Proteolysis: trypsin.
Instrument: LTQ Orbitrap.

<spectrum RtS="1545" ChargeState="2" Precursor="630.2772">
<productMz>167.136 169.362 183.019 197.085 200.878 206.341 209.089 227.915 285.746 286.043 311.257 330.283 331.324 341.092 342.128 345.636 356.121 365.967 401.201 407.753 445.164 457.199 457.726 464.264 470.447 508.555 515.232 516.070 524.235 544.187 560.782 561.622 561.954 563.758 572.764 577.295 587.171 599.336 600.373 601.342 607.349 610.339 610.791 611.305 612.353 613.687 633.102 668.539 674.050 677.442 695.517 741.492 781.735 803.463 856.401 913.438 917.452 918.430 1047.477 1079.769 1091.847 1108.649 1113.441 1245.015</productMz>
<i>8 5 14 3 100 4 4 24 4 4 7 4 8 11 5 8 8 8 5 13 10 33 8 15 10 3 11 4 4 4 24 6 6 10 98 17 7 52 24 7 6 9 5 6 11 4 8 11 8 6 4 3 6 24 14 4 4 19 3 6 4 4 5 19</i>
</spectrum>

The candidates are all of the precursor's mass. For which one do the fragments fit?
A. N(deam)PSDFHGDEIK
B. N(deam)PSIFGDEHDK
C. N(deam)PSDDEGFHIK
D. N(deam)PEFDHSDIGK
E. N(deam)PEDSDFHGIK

Choice E, N(deam)PEDSDFHGIK. b and y ions with a match: 4 for A, 4 for B, 5 for C, 6 for D and 8 for E.

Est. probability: 98%
Annotation:
342.128 b3
515.232 y9-18^2
524.235 y9^2
544.187 b5
563.758 y10-18^2
572.764 y10^2
601.342 y5
918.430 y8
1047.477 y9
1113.441 b10